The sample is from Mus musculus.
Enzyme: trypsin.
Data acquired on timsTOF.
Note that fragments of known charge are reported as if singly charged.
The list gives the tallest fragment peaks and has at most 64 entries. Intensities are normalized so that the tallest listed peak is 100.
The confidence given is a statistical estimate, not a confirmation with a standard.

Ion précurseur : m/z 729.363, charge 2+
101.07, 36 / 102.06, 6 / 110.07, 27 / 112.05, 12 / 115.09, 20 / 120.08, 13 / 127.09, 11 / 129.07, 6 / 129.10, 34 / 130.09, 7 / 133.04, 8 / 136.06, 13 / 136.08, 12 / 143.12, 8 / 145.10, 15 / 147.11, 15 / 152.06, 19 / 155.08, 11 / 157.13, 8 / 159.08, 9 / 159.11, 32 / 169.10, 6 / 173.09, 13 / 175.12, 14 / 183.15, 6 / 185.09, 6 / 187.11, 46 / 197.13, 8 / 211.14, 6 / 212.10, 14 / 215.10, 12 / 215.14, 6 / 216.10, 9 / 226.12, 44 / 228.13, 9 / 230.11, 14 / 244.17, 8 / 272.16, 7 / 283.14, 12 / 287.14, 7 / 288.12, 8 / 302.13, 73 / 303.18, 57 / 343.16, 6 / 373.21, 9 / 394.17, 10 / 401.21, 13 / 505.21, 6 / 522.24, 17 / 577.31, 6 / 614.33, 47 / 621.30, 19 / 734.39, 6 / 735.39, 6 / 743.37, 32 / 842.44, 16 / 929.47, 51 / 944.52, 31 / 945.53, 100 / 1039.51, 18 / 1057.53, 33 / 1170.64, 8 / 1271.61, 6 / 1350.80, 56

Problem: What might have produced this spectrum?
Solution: SVDVQSVEPVDQR
Estimated confidence: secure
Other contenders: none close

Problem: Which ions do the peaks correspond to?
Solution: b3 (302.13) | y2 (303.18) | y8 (929.47) | y5 (614.33) | b2 (187.11) | Imm-Q (101.07) | y9 (1057.53) | a2 (159.11) | y6 (743.37) | y7 (842.44) | y1 (175.12) | b4 (401.21) | a4 (373.21) | internal-DVQ (343.16) | Imm-E (102.06) | b2-H2O (169.10)

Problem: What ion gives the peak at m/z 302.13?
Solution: Peak at m/z 302.13, assigned b3: the first 3 residues (SVD), charge 1+.